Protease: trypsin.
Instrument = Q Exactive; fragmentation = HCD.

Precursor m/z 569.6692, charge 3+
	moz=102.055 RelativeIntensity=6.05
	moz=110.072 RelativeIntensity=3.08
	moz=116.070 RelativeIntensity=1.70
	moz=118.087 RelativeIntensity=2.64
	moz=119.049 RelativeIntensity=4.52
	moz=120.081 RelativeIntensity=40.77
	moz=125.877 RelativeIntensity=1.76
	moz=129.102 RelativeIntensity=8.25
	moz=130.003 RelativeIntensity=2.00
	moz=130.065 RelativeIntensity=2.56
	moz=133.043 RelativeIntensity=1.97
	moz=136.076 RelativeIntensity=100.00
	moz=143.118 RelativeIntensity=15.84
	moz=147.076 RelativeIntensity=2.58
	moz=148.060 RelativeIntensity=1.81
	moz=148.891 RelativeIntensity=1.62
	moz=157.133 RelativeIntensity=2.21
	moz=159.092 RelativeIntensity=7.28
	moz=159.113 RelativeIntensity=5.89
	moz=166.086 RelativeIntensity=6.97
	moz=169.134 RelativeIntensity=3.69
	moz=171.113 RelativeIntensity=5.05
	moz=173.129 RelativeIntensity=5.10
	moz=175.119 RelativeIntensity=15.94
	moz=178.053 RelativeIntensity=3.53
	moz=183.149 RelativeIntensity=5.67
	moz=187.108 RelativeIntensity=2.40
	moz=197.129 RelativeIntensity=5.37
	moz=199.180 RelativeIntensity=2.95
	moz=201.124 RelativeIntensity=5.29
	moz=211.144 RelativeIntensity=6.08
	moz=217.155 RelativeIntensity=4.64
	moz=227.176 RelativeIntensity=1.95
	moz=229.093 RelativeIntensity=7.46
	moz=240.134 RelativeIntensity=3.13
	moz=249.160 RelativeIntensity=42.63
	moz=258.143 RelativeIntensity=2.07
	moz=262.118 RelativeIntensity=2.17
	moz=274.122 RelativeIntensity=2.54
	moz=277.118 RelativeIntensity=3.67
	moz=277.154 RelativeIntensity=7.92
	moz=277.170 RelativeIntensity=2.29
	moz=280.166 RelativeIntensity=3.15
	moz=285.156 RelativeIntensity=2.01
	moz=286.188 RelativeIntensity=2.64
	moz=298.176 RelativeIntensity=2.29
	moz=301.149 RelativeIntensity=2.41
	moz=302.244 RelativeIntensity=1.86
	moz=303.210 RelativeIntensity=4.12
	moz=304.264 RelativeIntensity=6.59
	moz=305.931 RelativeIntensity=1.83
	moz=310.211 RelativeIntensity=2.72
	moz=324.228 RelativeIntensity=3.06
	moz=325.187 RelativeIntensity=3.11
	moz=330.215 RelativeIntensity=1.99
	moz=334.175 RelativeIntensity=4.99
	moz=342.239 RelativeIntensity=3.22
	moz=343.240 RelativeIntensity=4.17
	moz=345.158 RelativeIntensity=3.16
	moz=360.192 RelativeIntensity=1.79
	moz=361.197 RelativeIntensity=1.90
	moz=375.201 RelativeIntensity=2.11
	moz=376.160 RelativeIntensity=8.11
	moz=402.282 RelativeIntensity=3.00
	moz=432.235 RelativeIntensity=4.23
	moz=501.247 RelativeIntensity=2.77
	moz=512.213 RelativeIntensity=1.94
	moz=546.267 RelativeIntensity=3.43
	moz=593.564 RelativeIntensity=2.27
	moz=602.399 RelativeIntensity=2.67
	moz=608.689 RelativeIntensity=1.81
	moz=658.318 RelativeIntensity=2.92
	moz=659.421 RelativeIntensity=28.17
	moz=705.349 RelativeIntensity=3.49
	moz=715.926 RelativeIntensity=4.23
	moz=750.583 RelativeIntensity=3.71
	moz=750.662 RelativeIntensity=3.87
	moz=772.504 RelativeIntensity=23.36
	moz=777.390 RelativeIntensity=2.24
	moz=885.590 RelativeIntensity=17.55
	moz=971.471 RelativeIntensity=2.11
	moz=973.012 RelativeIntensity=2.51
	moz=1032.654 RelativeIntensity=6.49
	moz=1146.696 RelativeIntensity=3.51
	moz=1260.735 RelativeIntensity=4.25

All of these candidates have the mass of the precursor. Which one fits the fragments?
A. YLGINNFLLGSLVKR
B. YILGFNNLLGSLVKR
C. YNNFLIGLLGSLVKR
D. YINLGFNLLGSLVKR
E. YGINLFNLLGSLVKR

Answer A: YLGINNFLLGSLVKR.

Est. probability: 99%
Explained peaks:
* 175.119 = y1
* 303.210 = y2
* 402.282 = y3
* 602.399 = y5
* 659.421 = y6
* 330.215 = y6++
* 772.504 = y7
* 885.590 = y8
* 1032.654 = y9
* 1146.696 = y10
* 1260.735 = y11
* 715.926 = y13++
* 277.154 = b2
* 334.175 = b3
* 286.188 = y2-NH3
* 658.318 = b6-NH3
* 249.160 = a2
* 143.118 = internal LG-CO
* 171.113 = internal LG
* 173.129 = internal SL-CO
* 199.180 = internal LL-CO
* 201.124 = internal SL
* 227.176 = internal LL
* 229.093 = internal NN
* 240.134 = internal LGS-H2O
* 258.143 = internal LGS
* 262.118 = internal NF
* 285.156 = internal GIN
* 375.201 = internal NFL
* 376.160 = internal NNF
* 120.081 = imm(F)
* 136.076 = imm(Y)